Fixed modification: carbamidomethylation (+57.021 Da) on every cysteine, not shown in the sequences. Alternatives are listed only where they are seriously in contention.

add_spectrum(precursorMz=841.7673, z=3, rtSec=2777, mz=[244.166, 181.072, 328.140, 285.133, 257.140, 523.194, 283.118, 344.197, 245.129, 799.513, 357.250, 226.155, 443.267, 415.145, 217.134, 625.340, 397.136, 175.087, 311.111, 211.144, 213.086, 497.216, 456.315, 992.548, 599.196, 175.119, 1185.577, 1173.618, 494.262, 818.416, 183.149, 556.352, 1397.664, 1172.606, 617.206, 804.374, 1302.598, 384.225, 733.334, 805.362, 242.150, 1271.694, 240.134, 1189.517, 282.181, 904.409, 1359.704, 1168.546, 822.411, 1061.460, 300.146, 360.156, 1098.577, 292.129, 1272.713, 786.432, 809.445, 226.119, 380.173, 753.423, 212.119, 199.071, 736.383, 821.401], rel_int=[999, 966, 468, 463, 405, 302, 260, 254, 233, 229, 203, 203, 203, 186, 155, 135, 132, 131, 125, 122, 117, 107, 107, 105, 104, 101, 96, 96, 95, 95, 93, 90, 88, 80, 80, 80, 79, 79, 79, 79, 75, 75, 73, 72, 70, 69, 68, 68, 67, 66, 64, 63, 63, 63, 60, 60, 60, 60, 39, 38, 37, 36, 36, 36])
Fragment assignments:
- b1, 181.072
- y2-H2O, 226.155
- y2, 244.166
- int. PLA, 282.181
- a2, 300.146
- b2, 328.140
- int. PFV, 344.197
- y3, 357.250
- int. FPD, 360.156
- int. PFVV, 443.267
- y4, 456.315
- int. PDPLA, 494.262
- int. PFVVL, 556.352
- y7, 799.513
- b7, 821.401
- y18++, 992.548
- y20++, 1098.577
- y11, 1271.694
Sequence: [Carbamyl]-HFPDPLASSEKENTQPFVVLPK
Estimated probability: 90%
Lower-ranked matches: n/a
Elemental formula: C115H175N29O35
Theoretical neutral mass: 2522.2805 Da
Precursor mass error: -0.2 ppm
Intensity explained: 45%
Protein match: Protein Niban 1 (NIBAN1, Q9BZQ8)
Protein's organism: Homo sapiens
Observed mass: 2522.280 Da
Order not fixed by the main ion series: P3-D4, P5-A7, S8-K11, E12-Q15, P16-V18, P21-K22

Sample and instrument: Material from Homo sapiens was analysed. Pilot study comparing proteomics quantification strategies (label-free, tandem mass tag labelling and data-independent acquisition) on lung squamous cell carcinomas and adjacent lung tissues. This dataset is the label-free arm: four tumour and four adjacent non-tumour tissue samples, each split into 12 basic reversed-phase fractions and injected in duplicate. Proteolytic enzyme: trypsin. Fragmented by HCD.